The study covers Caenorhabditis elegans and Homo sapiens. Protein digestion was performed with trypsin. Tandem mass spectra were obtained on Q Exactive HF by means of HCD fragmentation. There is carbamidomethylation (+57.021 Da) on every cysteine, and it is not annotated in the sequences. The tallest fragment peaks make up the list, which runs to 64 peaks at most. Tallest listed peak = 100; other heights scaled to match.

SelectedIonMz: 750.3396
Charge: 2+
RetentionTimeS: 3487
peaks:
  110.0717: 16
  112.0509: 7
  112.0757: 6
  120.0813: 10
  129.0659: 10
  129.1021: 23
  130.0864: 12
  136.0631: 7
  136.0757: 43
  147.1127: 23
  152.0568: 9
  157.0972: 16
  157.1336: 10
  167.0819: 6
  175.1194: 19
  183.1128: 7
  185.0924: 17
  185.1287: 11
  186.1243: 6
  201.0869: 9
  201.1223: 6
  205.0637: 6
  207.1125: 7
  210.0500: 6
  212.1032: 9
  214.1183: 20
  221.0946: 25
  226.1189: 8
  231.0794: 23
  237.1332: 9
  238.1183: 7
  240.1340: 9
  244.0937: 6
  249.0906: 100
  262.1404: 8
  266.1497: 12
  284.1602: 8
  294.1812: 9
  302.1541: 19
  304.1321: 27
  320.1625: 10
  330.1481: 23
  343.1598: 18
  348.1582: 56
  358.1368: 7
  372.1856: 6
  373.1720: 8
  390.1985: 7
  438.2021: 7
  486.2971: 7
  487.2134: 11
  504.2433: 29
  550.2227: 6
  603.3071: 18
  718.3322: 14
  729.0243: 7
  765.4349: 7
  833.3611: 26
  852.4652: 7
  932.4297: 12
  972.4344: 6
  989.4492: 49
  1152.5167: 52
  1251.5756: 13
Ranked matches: {"M(ox)TVYGVDDVNQDK": "99%"}
Molecular formula: C62H98N16O25S; Cleavages seen: 11 of 12; Protein match: Probable replication factor A 73 kDa subunit (rpa-1, Q19537); Precursor neutral mass: 1498.665 Da; Residues the ladder does not order: M1-T2
Interpreted peaks: {"y1-H2O": 129.1021, "y1-NH3": 130.0864, "imm. Y": 136.0757, "y1": 147.1127, "internal GV": 157.0972, "internal TV-H2O": 183.1128, "b2-CH4SO": 185.0924, "internal VN-CO": 186.1243, "internal TV": 201.1223, "internal VN": 214.1183, "a2": 221.0946, "b2-H2O": 231.0794, "internal QD": 244.0937, "b2": 249.0906, "y2": 262.1404, "b3-CH4SO": 284.1602, "a3": 320.1625, "b3-H2O": 330.1481, "b3": 348.1582, "internal NQD": 358.1368, "y3-H2O": 372.1856, "y3-NH3": 373.1720, "y3": 390.1985, "y4-NH3": 487.2134, "y4": 504.2433, "y5": 603.3071, "y6": 718.3322, "y7": 833.3611, "y8": 932.4297, "y9-NH3": 972.4344, "y9": 989.4492, "y10": 1152.5167, "y11": 1251.5756}